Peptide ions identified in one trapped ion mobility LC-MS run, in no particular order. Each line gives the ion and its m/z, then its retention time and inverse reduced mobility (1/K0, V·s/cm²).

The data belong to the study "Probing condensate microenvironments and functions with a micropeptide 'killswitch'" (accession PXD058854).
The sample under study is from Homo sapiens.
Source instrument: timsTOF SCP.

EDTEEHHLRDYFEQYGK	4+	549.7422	29.9	0.830
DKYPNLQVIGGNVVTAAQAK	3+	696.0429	40.1	0.904
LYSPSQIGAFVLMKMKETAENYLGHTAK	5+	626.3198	62.4	0.906
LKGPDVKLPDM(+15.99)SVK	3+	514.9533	33.3	0.834
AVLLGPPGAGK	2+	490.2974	27.7	0.817
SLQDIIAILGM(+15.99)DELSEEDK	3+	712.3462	61.7	0.948
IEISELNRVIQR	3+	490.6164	37.3	0.791
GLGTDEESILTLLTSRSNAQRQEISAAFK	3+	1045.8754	53.8	1.236
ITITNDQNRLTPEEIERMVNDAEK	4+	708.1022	43.5	0.957
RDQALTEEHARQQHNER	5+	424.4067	10.6	0.728
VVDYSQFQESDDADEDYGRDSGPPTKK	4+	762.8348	25.3	0.949